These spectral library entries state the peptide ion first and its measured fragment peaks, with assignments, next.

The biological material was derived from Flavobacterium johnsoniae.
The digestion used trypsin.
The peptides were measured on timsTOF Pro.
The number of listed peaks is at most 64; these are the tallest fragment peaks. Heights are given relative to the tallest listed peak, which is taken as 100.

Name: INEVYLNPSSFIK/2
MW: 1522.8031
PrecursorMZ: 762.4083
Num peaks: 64
211.10 7 b2-NH3
228.13 12 b2
244.09 6
312.14 5
325.15 14 internal-NEV-H2O
329.18 13 a3
342.17 5
343.16 18 internal-NEV
353.14 5
357.18 56 b3
357.21 5
357.25 7
374.17 8 internal-EVY-H2O
378.22 7
391.19 8
392.18 5 internal-EVY
393.21 7
411.22 21
439.22 7 b4-NH3
456.24 29 b4
457.26 14
459.26 4
494.25 6
494.29 5 y4
505.27 5 internal-EVYL
520.24 9
532.28 6 internal-PSSFI
533.08 5
533.72 5
534.79 8 y9^2
574.28 7
602.28 10 b5-NH3
613.78 5
619.31 8 b5
627.32 7
637.33 5
638.81 6
642.34 8
678.38 67 y6
682.35 4
702.35 5
702.41 4
704.40 7 a6
715.39 5
732.39 4 b6
733.39 11
748.45 4
753.41 12 parent-H2O^2
753.89 9 parent-NH3^2
757.90 6
774.42 5 y7-H2O
792.43 82 y7
801.34 4
832.37 6
846.44 7 b7
905.52 35 y8
906.49 6
971.53 5
1068.57 100 y9
1068.61 7
1167.64 9 y10
1296.68 18 y11
1410.72 11 y12
1522.83 48
Confidence: confident